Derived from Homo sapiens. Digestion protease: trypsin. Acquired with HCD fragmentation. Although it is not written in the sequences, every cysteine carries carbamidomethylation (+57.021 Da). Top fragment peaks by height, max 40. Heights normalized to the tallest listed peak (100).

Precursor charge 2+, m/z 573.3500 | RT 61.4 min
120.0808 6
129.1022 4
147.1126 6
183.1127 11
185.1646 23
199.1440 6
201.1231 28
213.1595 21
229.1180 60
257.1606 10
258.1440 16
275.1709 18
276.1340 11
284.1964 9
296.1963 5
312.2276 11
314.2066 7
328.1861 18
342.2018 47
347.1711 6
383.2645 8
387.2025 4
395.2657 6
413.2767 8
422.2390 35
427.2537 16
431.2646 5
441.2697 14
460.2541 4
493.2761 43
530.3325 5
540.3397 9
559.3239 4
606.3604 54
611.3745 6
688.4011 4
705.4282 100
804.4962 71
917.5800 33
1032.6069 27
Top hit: IDIVVLAFQK
Reliability: confident, 99%
Chemical formula: C55H92N12O14; Error: -0.1 ppm; Explained intensity: 95%; Bond coverage: 9 of 9; Protein: T-cell surface glycoprotein CD4 (CD4, P01730); Protein positions: 197-206; Organism: Homo sapiens; Order not fixed by the main ion series: none
Ions assigned:
120.0808 6 imm F
129.1022 4 y1-H2O
147.1126 6 y1
183.1127 11 n/a
185.1646 23 int. IV-CO
199.1440 6 int. VV
201.1231 28 a2
213.1595 21 int. IV
229.1180 60 b2
257.1606 10 y2-H2O
258.1440 16 y2-NH3
275.1709 18 y2
276.1340 11 int. FQ
284.1964 9 int. VLA
296.1963 5 n/a
312.2276 11 int. IVV
314.2066 7 a3
328.1861 18 int. DIV
342.2018 47 b3
347.1711 6 int. AFQ
383.2645 8 int. VVLA
387.2025 4 n/a
395.2657 6 n/a
413.2767 8 a4
422.2390 35 y3
427.2537 16 int. DIVV
431.2646 5 int. VLAF
441.2697 14 b4
460.2541 4 int. LAFQ
493.2761 43 y4
530.3325 5 n/a
540.3397 9 b5
559.3239 4 n/a
606.3604 54 y5
611.3745 6 n/a
688.4011 4 y6-NH3
705.4282 100 y6
804.4962 71 y7
917.5800 33 y8
1032.6069 27 y9